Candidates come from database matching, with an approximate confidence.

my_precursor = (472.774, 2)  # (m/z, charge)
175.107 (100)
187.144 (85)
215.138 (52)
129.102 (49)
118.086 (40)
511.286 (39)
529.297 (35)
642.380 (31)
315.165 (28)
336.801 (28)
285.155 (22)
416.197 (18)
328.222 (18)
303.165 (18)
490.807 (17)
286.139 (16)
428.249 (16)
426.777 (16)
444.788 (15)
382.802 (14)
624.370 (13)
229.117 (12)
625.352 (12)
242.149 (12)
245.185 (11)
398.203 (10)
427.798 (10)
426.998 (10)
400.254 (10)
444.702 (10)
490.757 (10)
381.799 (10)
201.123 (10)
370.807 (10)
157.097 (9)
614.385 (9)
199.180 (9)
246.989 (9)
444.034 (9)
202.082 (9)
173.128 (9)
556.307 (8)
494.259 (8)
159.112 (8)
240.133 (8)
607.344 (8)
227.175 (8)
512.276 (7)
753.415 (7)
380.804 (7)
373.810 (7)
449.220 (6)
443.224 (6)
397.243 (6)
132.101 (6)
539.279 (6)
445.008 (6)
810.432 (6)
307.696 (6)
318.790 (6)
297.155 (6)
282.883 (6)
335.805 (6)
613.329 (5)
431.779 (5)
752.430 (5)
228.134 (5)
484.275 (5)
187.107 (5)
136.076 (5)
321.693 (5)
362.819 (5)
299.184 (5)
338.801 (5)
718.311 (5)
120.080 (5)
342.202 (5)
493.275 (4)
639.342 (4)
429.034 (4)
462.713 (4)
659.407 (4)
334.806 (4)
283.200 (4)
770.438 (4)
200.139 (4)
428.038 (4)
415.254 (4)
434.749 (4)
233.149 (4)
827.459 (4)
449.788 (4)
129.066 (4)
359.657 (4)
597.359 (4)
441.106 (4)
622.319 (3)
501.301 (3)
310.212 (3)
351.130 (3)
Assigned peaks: y1+ = 118.09; y2-H2O+ = 157.10; int(LS-CO) = 173.13; y2+ = 175.11; a2+ = 187.14; int(LL-CO) = 199.18; int(NI-CO) = 200.14; int(LS) = 201.12; int(SN) = 202.08; b2+ = 215.14; int(LL) = 227.18; int(NI) = 228.13; int(IQ) = 242.15; y3-H2O+ = 285.16; y3-NH3+ = 286.14; int(LSN-H2O) = 297.16; y3+ = 303.17; b3-H2O+ = 310.21; int(LSN) = 315.17; b3+ = 328.22; b4-H2O+ = 397.24; b4+ = 415.25; int(LLSN) = 428.25; int(SNIQ) = 443.22; a5+ = 501.30; b5-H2O+ = 511.29; b5+ = 529.30; a6+ = 614.39; b6-H2O+ = 624.37; b6-NH3+ = 625.35; b6+ = 642.38; b7-H2O+ = 752.43; b7-NH3+ = 753.42; b7+ = 770.44; b8-NH3+ = 810.43; b8+ = 827.46
Likeliest peptide: TLLSNIQGV (confidence 0.99)
Molecular formula: C41H73N11O14 | Matched intensity: 56% | Bond coverage: 7 of 8 | Protein match: Perilipin-2 (PLIN2, Q99541) | Order not fixed by the main ion series: T1-L2

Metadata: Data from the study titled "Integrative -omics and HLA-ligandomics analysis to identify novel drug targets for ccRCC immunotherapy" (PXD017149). Sampled organism(s): Homo sapiens. Experimental condition: material: tumor tissue; clinical group: clear cell renal cell carcinoma; extract: HLA class I peptides (W6/32 immunoprecipitation). Take into account that no protease digestion was applied to these peptides. The measurements used LTQ Orbitrap as the mass spectrometer and HCD for fragmentation.